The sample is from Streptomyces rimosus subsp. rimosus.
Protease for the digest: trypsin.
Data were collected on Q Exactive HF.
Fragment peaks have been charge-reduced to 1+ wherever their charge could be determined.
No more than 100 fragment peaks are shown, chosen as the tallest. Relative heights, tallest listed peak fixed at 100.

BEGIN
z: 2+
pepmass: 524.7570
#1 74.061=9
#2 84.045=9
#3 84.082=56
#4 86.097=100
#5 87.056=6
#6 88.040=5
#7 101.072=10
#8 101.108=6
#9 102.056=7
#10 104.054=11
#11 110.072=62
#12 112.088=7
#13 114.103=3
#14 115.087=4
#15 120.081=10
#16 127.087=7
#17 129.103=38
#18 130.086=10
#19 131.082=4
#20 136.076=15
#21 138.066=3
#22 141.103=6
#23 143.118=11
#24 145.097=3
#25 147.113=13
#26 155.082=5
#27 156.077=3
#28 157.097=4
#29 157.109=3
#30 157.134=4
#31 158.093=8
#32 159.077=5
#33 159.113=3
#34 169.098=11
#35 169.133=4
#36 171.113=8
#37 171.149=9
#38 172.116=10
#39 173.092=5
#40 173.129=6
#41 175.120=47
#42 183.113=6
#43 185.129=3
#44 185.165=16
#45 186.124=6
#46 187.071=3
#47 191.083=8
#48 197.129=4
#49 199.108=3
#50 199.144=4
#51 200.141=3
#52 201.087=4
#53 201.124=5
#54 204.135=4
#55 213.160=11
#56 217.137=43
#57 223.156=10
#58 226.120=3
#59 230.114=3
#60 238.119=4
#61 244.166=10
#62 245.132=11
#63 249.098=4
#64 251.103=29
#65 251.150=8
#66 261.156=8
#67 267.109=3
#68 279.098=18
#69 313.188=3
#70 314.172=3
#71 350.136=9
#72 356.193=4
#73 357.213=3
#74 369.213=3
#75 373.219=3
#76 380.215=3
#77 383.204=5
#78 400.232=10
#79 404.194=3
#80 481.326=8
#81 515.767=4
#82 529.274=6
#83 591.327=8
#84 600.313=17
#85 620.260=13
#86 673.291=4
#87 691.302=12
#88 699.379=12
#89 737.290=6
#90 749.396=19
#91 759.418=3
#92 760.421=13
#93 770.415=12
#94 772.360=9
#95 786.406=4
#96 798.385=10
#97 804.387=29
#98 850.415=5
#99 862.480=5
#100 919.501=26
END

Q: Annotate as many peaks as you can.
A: {"y1": 175.12, "y3": 400.23, "y4": 529.27, "y5": 600.31, "y6": 699.38, "y7": 770.42, "b2": 279.10, "b3": 350.14, "y1-H2O": 157.11, "y1-NH3": 158.09, "y3-NH3": 383.20, "a1": 88.04, "a2": 251.10, "Imm-E-H2O": 84.05, "Imm-Q": 101.07, "Imm-E": 102.06, "Imm-R-NH3": 112.09, "Imm-Y": 136.08}

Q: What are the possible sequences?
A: DYAVAEPQR, 0.99

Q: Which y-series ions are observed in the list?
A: y1, y3, y4, y5, y6 and y7.